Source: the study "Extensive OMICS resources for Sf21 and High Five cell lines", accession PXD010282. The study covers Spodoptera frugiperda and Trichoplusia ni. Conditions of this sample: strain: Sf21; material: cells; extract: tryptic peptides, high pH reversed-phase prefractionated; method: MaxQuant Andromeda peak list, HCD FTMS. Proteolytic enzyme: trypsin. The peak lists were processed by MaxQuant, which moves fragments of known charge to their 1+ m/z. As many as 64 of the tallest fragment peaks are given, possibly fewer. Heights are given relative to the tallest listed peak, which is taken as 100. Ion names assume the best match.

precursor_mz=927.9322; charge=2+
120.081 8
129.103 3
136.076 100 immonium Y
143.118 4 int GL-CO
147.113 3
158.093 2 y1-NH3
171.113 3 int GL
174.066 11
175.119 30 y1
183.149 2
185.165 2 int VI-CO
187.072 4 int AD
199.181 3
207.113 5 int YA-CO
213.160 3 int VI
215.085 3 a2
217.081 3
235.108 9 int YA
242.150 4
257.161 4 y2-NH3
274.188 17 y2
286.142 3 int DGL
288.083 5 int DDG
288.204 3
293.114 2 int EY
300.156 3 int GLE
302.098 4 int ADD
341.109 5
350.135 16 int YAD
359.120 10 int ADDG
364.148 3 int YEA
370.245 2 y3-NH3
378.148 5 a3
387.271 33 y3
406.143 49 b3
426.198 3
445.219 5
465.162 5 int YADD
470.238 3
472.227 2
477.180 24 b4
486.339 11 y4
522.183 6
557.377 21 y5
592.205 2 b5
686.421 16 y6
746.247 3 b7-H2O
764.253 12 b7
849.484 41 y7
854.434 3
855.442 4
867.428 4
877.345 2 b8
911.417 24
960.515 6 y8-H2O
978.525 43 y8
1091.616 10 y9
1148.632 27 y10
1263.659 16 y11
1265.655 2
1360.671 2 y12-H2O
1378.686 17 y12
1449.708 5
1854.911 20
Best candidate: C[+39.9949]VYADDGLEYEAVIVR - moderate